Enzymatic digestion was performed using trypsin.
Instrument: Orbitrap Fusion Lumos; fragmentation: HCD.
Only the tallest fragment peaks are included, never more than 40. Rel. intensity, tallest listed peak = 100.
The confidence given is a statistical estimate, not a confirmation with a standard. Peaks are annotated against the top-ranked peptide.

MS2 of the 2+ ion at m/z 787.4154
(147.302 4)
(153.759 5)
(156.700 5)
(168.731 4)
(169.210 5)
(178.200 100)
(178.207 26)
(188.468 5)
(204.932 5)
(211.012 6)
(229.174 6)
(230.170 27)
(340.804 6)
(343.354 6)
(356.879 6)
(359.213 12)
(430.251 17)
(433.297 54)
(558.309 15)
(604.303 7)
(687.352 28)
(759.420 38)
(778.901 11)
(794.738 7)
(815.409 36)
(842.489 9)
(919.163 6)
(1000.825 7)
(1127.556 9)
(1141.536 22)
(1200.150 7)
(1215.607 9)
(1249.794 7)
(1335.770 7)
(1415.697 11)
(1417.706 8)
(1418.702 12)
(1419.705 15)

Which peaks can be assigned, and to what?
- y2+ +GK(+229.16), 433.297
- y5+ +PND, 759.420
- y9+, 1215.607
- b1+ +(+229.16)-E, 359.213
- b2+ +A, 430.251
- b3+ +Q, 558.309
- b4+ +E, 687.352
- b5+ +Q, 815.409
- b8+ +PND, 1141.536
- y8-NH3+, 1127.556
- precursor-NH3++, 778.901
- whole tag, 230.170

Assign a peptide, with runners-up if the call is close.
(+229.16)-EAQEQPNDGK(+229.16) (confidence 99%)

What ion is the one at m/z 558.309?
You are looking at b3+ at m/z 558.309, which corresponds to the first 3 residues (EAQ), charge 1+.

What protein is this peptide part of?
Roundabout homolog 1 (Robo1, O89026), residues 1513 to 1522.

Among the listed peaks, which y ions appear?
y2, y5 and y9.